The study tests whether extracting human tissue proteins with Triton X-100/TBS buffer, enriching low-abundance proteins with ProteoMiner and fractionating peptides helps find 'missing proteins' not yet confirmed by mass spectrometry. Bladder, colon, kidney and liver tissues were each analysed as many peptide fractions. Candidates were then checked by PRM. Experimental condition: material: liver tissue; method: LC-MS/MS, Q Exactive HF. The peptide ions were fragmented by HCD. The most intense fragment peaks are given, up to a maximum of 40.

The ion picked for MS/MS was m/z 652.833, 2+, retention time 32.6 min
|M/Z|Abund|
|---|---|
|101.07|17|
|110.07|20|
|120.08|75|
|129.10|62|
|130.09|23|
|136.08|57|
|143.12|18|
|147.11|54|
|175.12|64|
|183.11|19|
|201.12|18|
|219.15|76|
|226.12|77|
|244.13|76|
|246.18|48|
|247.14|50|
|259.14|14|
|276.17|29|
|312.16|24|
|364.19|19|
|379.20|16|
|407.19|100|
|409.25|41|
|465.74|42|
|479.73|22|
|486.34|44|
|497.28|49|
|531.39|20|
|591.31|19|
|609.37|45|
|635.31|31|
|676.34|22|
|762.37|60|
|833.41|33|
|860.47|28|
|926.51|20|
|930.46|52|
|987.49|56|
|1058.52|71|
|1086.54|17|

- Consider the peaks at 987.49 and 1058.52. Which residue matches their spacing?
  Taking the difference yields 71.03, in agreement with alanine (A), residue mass 71.04.

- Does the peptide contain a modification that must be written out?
  No.

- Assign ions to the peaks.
  y1+ +R = 175.12, y2+ +T = 276.17, y5+ +SVE = 591.31, y7+ +GN = 762.37, y8+ +A = 833.41, y9+ +P = 930.46, y9++ = 465.74, y10+ +G = 987.49, y11+ +A = 1058.52, b2+ +VF = 247.14, y2-NH3+ = 259.14, a2+ = 219.15, int. AGP = 226.12, imm(F) = 120.08

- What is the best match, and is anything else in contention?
  VFAGPAGNSVETR (confidence 99%)